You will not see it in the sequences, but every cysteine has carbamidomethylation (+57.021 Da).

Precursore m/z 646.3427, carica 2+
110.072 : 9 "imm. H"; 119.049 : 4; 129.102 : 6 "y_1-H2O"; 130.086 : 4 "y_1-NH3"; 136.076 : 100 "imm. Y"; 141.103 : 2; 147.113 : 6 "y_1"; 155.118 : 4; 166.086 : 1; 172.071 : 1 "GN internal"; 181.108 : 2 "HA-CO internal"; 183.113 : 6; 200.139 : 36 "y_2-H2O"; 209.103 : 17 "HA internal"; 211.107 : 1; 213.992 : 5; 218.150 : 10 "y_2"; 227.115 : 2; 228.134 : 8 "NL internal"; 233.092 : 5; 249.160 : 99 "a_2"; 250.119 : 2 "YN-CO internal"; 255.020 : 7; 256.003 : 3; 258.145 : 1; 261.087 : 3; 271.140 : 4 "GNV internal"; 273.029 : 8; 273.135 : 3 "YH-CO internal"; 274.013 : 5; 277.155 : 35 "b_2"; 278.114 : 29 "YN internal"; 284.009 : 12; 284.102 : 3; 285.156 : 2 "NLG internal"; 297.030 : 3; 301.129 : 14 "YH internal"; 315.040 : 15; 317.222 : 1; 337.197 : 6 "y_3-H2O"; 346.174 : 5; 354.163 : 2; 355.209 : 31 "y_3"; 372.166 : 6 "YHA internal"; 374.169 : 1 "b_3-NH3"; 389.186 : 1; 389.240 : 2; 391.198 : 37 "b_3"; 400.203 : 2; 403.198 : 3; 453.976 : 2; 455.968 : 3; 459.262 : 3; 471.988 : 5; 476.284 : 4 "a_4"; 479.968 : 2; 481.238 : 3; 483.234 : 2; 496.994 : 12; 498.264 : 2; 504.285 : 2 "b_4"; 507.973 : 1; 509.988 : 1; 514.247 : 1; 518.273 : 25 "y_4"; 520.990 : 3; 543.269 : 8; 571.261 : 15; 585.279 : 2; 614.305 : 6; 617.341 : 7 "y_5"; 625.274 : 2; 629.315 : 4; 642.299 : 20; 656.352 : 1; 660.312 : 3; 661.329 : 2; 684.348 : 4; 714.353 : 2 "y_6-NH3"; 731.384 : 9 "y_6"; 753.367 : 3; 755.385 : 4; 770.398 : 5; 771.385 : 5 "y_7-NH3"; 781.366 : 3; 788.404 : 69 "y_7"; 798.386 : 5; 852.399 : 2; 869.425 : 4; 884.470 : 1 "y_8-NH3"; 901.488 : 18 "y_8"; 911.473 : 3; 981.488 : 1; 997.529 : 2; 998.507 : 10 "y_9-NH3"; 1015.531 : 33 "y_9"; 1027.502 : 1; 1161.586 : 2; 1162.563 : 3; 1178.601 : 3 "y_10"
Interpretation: LYNLGNVYHAK
Assignment confidence: 50%
Runners-up: LYNIGNVYHAK (prob. 50%)
These differ only by I and L, which have the same mass.
Neutral mass: 1290.671 Da

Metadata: The sample was obtained from Homo sapiens. Fragmentation: HCD.